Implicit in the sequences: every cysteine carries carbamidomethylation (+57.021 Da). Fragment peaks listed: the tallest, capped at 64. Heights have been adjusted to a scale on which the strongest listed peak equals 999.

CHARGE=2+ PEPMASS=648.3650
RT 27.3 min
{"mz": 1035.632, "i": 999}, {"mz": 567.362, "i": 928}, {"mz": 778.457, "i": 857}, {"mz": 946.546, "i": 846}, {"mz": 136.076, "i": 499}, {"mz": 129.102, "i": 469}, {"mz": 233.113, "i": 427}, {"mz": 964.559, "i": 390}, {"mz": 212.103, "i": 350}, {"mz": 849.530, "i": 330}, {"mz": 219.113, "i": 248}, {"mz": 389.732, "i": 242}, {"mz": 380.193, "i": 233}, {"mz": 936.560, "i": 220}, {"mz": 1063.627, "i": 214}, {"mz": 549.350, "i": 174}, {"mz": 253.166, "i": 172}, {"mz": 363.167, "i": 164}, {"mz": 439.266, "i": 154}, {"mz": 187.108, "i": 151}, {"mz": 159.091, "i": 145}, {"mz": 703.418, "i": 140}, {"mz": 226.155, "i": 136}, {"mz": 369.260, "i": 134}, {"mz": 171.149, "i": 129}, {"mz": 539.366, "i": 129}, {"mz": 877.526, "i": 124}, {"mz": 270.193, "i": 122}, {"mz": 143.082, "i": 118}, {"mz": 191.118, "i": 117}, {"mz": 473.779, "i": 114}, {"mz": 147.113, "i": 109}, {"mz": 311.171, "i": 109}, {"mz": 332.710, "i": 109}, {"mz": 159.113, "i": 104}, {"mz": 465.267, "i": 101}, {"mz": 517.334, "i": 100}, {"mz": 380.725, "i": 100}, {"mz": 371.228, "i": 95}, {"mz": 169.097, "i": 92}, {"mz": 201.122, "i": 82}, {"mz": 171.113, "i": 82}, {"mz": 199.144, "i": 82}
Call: LRVPTPNVSVVD
Confidence: 90%
Modified residues: none
Molecular formula: C57H98N16O18
Precursor error: -7.0 ppm
Backbone bonds with an ion: 8 of 11
Measured neutral mass: 1294.715 Da
Interpreted peaks: [(233.113, "y2"), (270.193, "b2"), (369.260, "b3"), (567.362, "b5"), (332.710, "b6++"), (778.457, "b7"), (389.732, "b7++"), (877.526, "b8"), (439.266, "b8++"), (964.559, "b9"), (1063.627, "b10"), (253.166, "b2-NH3"), (549.350, "b5-H2O"), (380.725, "b7-H2O++"), (946.546, "b9-H2O"), (473.779, "b9-H2O++"), (539.366, "a5"), (849.530, "a8"), (936.560, "a9"), (1035.632, "a10"), (159.113, "internal-VS-CO"), (169.097, "internal-VS-H2O"), (171.149, "internal-VV-CO"), (187.108, "internal-VS"), (199.144, "internal-VV"), (212.103, "internal-PN"), (311.171, "internal-PNV")]

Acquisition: Origin (species): Medicago x varia. No enzymatic digestion preceded the measurement of these peptides.